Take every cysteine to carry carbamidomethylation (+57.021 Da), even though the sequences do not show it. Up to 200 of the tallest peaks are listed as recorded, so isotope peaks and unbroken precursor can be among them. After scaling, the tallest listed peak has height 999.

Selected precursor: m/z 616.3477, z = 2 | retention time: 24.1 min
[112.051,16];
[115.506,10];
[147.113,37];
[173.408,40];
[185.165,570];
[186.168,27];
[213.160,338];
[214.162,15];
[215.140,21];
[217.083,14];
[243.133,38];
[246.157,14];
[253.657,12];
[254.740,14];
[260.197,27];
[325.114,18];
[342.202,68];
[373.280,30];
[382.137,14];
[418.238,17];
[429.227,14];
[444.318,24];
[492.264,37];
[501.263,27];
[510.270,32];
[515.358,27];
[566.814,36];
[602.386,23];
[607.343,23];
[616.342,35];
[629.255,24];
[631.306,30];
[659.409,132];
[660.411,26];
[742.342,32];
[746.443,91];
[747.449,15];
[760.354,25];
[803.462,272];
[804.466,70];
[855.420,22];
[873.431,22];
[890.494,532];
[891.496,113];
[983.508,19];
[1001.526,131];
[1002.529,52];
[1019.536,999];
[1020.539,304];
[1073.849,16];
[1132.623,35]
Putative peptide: VIESGSGSAALIK - 99%
Mods: none
Molecular formula: C53H94N14O19
Matched intensity: 91%
Bonds covered: 12 of 12
From protein: GMP synthase [glutamine-hydrolyzing] (guaA, A0A0D8FXT2)
Protein positions: 333-345
Protein's organism: Ferrimicrobium acidiphilum
Neutral mass: 1230.681 Da
Order taken from the database: none
Identified fragments: y1 147.11, a2 185.17, a2 isotope 186.17, b2 213.16, b2 isotope 214.16, int. IE-CO 215.14, int. ES 217.08, int. IE 243.13, y2 260.20, b3 342.20, y3 373.28, y4 444.32, y11-H2O++ 501.26, y11++ 510.27, y5 515.36, y12++ 566.81, y6 602.39, parent-H2O++ 607.34, y7 659.41, y7 isotope 660.41, y8 746.44, y8 isotope 747.45, y9 803.46, y9 isotope 804.47, y10 890.49, y10 isotope 891.50, y11-H2O 1001.53, y11-H2O isotope 1002.53, y11 1019.54, y11 isotope 1020.54, y12 1132.62

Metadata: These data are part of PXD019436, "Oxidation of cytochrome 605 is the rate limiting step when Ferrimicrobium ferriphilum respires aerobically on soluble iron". The sample material stems from Ferrimicrobium acidiphilum DSM 19497. Experimental condition: strain: DSM 19497; material: cells. Proteins were subjected to digestion with trypsin. Acquisition: HCD on Orbitrap Fusion.